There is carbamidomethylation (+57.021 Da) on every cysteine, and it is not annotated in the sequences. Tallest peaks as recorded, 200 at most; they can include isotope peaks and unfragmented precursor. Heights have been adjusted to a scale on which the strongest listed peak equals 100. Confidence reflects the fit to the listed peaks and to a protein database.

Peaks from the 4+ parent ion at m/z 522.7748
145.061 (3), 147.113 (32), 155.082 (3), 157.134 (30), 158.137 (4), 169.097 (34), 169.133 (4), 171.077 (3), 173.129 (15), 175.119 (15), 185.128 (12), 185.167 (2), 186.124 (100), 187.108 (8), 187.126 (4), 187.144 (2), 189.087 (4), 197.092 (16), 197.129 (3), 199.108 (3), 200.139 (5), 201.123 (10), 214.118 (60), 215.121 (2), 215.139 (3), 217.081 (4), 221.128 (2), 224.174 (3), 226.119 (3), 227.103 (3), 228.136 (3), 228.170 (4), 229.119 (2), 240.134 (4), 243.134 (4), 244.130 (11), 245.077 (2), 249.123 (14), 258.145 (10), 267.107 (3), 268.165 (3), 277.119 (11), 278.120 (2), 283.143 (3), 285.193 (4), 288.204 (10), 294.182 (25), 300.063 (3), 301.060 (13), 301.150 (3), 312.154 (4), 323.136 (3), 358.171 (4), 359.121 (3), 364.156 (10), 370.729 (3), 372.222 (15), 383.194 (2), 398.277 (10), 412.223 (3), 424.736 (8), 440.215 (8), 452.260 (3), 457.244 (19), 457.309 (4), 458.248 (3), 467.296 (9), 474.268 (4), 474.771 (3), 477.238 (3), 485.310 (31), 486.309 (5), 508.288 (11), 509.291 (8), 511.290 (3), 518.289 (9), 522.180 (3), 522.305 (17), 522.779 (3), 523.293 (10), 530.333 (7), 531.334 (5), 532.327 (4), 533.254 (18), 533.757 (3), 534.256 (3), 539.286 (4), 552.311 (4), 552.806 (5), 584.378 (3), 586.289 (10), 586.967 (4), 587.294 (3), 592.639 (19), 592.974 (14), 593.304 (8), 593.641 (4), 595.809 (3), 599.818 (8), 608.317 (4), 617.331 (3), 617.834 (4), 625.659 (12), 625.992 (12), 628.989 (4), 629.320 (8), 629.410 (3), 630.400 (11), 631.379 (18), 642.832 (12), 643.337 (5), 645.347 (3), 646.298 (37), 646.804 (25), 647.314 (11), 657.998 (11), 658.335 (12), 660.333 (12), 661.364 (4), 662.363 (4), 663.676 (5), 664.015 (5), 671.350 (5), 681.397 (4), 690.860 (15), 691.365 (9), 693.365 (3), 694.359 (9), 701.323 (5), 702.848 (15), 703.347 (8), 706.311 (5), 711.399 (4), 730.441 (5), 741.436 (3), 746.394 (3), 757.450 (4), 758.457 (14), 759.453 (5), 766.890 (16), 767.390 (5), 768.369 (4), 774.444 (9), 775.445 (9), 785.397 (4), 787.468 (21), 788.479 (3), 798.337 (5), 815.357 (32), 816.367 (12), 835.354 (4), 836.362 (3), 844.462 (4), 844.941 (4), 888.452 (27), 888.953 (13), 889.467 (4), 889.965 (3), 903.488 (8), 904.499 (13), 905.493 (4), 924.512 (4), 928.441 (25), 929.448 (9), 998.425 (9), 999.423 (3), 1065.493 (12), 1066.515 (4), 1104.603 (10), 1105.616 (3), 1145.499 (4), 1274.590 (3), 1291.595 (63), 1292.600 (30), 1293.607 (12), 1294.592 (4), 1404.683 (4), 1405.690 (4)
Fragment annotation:
145.061 → SG internal
147.113 → y1+
169.097 → VS-H2O internal
186.124 → a2+
187.108 → VS internal
187.126 → a2+ M+1
197.092 → b2-NH3+
199.108 → PE-CO internal
200.139 → IN-CO internal
214.118 → b2+
215.121 → b2+ M+1
217.081 → DE-CO internal
226.119 → VSG-H2O internal
227.103 → PE internal
228.136 → IN internal
228.170 → VK internal
244.130 → VSG internal
245.077 → DE internal
267.107 → EH internal
285.193 → a3+
294.182 → y2+
301.150 → NVS internal
358.171 → NVSG internal
359.121 → NDE internal
372.222 → SGVK internal
383.194 → b4-NH3+
398.277 → GVKI internal
440.215 → b5-NH3+
457.244 → b5+
458.248 → b5+ M+1
522.180 → NDEY internal
533.254 → y8++
533.757 → y8++ M+1
534.256 → y8++ M+2
539.286 → b6-NH3+
586.289 → y4+
587.294 → y4+ M+1
592.639 → y15+++
592.974 → y15+++ M+1
593.304 → y15+++ M+2
593.641 → y15+++ M+3
625.659 → y16+++
625.992 → y16+++ M+1
646.298 → y10++
646.804 → y10++ M+1
663.676 → y17+++
664.015 → y17+++ M+1
702.848 → y11++
703.347 → y11++ M+1
706.311 → PEHIND internal
766.890 → y12++
767.390 → y12++ M+1
798.337 → y6-NH3+
815.357 → y6+
816.367 → y6+ M+1
844.941 → y14++
888.452 → y15++
888.953 → y15++ M+1
928.441 → y7+
929.448 → y7+ M+1
1065.493 → y8+
1291.595 → y10+
1292.600 → y10+ M+1
1293.607 → y10+ M+2
1404.683 → y11+
1405.690 → y11+ M+1
Best hit: VNVSGVKIPEHINDEYFK - almost certain, 99%
Formula: C95H146N24O29
Theoretical neutral mass: 2087.0688 Da
Bond coverage: 14 of 17
Source protein: Large ribosomal subunit protein eL6 (rpl-6, P47991)
Residues: 129-146
Measured neutral mass: 2087.070 Da

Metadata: The analysed material came from Caenorhabditis elegans. Recorded for this sample: material: whole animals, neuronal proteins labelled by TurboID; genotype: pan-neuronal pkc-1(A160E) gain of function; pan-neuronal TurboID; time: young adult; extract: streptavidin-enriched proteins, total peptides. Protein digestion was performed with trypsin. Instrument used: Q Exactive HF. Fragmentation used: HCD.